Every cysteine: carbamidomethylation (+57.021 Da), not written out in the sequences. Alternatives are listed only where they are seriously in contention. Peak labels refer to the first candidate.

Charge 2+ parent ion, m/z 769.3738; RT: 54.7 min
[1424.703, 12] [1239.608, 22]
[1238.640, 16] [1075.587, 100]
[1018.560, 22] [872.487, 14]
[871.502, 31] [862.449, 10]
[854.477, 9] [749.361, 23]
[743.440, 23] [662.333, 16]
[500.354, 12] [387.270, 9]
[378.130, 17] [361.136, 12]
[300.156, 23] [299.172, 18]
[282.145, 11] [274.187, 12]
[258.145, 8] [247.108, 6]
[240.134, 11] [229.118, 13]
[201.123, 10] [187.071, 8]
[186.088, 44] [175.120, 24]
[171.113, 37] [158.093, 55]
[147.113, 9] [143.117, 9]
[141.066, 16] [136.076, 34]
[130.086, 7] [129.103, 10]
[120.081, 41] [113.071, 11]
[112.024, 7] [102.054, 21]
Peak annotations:
147.113 → y1
662.333 → y6
749.361 → y7
862.449 → y8
186.088 → b2
299.172 → b3
129.103 → y1-H2O
130.086 → y1-NH3
258.145 → y2-H2O
282.145 → b3-NH3
158.093 → a2
300.156 → internal-ALD
361.136 → internal-SGTD
378.130 → internal-DFD
102.054 → imm E
120.081 → imm F
Peptide candidates: {"NALDFDLSGTDIEK": 0.90}
Mods: none
Elemental formula: C66H104N16O26
Monoisotopic mass: 1536.7308 Da
Mass error: +1.5 ppm
Cleavages seen: 6 of 13
Protein: TPR protein (TPE_2116, S5ZW78)

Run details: enzyme=trypsin. Measurements were performed with Q Exactive as the instrument.